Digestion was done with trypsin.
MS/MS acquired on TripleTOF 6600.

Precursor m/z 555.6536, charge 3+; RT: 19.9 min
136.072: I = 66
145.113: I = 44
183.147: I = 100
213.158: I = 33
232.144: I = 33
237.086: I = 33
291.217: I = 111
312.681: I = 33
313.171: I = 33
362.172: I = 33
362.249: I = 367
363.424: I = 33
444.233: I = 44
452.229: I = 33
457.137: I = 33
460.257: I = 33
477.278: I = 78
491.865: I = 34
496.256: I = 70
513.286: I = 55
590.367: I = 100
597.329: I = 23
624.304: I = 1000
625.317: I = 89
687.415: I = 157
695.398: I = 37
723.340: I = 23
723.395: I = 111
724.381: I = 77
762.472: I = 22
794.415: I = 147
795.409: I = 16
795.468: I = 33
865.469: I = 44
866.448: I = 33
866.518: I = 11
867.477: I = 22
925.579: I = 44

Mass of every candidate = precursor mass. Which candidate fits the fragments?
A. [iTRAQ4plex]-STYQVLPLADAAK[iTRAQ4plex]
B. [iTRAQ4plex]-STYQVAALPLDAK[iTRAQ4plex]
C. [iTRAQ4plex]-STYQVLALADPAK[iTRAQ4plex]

B, [iTRAQ4plex]-STYQVAALPLDAK[iTRAQ4plex]. How many b and y ions does each candidate match? 6 for A, 11 for B and 6 for C.

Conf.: 99%
Assigned peaks:
ion	m/z
whole tag	145.113
b1	232.144
y1	291.217
y2	362.249
y3-NH3	460.257
y3	477.278
b3	496.256
y4	590.367
b4	624.304
b4 isotope	625.317
y5	687.415
a5	695.398
b5	723.395
b6	794.415
b6 isotope	795.409
b7	865.469
y8-NH3	925.579